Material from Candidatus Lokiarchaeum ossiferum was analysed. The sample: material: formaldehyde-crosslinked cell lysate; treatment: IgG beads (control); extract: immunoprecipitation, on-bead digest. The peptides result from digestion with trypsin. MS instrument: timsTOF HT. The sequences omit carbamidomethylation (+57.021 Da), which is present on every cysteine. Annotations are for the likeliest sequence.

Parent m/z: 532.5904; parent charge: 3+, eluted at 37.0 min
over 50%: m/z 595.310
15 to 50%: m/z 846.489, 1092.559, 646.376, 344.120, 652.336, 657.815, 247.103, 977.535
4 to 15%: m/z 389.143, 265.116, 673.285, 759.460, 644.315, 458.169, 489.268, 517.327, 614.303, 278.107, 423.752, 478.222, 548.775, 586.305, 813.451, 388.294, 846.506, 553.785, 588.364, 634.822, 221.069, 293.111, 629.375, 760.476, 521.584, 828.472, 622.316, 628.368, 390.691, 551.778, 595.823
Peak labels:
mz,ion
388.294,y3
517.327,y4
646.376,y5
759.460,y6
846.489,y7
423.752,y7²⁺
977.535,y8
489.268,y8²⁺
1092.559,y9
595.310,y10²⁺
652.336,y11²⁺
293.111,b2
628.368,y5-H2O
828.472,y7-H2O
586.305,y10-H2O²⁺
389.143,b3-H2O
265.116,a2
458.169,internal-NPDM
673.285,internal-PDMSLE
Top hit: EYNPDMSLEELKK, firm, 99%
Modifications: none; Formula: C69H110N16O25S; Share of listed intensity explained: 66%; Bonds covered: 9 of 12; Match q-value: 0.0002